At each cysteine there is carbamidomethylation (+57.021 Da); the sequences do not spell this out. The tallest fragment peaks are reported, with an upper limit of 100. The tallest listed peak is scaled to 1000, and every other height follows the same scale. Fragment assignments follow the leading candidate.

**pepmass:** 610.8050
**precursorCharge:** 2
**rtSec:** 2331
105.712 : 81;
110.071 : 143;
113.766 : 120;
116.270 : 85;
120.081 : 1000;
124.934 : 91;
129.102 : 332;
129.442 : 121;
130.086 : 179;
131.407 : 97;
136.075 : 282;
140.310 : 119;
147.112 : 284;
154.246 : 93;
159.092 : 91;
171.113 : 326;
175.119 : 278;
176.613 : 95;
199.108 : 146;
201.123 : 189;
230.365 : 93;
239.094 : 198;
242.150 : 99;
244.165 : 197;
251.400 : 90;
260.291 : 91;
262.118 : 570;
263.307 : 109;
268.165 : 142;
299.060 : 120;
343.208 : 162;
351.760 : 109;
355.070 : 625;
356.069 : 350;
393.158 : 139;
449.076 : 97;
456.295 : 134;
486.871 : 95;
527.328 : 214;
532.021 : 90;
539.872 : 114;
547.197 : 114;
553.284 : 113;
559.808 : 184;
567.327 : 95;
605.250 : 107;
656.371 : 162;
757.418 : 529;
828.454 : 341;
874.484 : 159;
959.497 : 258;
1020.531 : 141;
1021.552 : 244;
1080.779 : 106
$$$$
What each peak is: y1 +R = 175.119, y3 +PA = 343.208, y4 +L = 456.295, y5 +A = 527.328, y6 +E = 656.371, y7 +T = 757.418, y8 +A = 828.454, y9 +M = 959.497, b2 +FN = 262.118, b3 +M = 393.158, imm F = 120.081
Top hit: FNMATEALPAR (confidence 90%)
Calculated mass: 1219.6019 Da
Bonds covered: 8 of 10
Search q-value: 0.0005
Organism: Mycobacterium tuberculosis
Observed mass: 1219.595 Da
Order not shown by the fragments: F1-N2, P9-A10

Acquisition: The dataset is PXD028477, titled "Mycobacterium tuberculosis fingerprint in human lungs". The study's record names Homo sapiens and Mycobacterium tuberculosis H37Rv. Sample conditions: material: exhaled breath condensate; extract: total protein, trypsin digest. Enzyme: trypsin. MS instrument: Q Exactive HF-X.